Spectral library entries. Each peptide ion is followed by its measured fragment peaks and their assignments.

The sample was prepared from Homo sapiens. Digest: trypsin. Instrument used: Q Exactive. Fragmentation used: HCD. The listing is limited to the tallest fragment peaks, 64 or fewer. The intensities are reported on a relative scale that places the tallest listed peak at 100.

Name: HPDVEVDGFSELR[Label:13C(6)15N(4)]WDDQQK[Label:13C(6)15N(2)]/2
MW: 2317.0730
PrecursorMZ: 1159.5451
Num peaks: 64
101.072 7 imm(Q)
110.072 51 imm(H)
137.117 7 y1-H2O
155.127 4 y1
158.094 5
159.092 5 imm(W)
175.119 35
199.108 5
213.086 30 int(PD)
217.108 4 b2-H2O
227.103 6
228.135 6
234.135 72
235.118 100 b2
244.092 4 int(DQ)
288.147 4
310.139 5
312.158 13 int(PDV)
332.135 81 b3-H2O
350.148 5 b3
393.235 5 y3-H2O
394.222 13 y3-NH3
411.244 7 y3
441.202 19
449.215 4 b4
510.257 14
526.275 18 y4
528.269 5
543.260 4
561.246 4
591.325 4
616.375 68
655.298 6 int(PDVEVD)
718.849 6
723.353 6
764.373 4
770.382 5
774.344 21 b7-H2O
792.354 13 b7
945.434 5 b16-H2O(2+)
985.486 5
1033.972 5 y17-NH3(2+)
1042.500 13 y17(2+)
1082.482 19 b18(2+)
1091.010 26 y18(2+)
1103.043 5
1106.567 5 y8
1114.591 5
1115.601 6
1125.565 5
1136.519 6
1140.625 6
1141.590 19
1142.021 21
1142.587 24
1146.526 11
1150.041 5
1150.536 46 prec-H2O(2+)
1322.636 7 y10
1526.737 32 y12
1641.759 5 y13
1969.942 5
2067.948 5
2084.940 5
Chance of being right: 99%

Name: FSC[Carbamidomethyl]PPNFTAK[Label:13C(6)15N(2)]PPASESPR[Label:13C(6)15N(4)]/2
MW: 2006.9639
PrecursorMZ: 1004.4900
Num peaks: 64
101.071 2
110.071 4
120.081 13 imm(F)
129.102 2
133.043 23 imm(C(cam))
137.116 4
143.117 2
167.081 2
185.127 13 y1
200.139 3
212.103 3 int(PN)
212.139 3
228.133 3
242.150 2
264.156 3
282.179 5 y2
286.117 4
309.154 12 int(PPN)
326.181 3
369.211 13 y3
377.127 16 b3-H2O
395.138 4 b3
428.229 6
448.300 3
456.223 9 int(PPNF)
488.158 2
492.191 2 b4
539.259 5
557.272 6 int(PPNFT)
610.296 3
616.252 2
628.308 5 b11(2+)
753.374 8 y7
758.896 10 y14(2+)
764.417 25
787.419 4
795.482 5
798.413 10 y15-H2O(2+)
798.912 13 y15-NH3(2+)
806.440 3
806.929 9
807.422 76 y15(2+)
832.411 8 y8-H2O
849.424 8
850.428 100 y8
878.916 4 y16-NH3(2+)
887.446 6 y16(2+)
887.934 9
931.445 2
960.527 5
986.543 17 y9
995.465 4
996.483 2
1056.563 2
1057.575 16 y10
1157.587 2
1158.622 19 y11
1159.611 7
1305.678 5 y12
1419.709 4
1516.783 12 y14
1518.765 3
1613.824 7 y15
1614.805 4
Chance of being right: 99%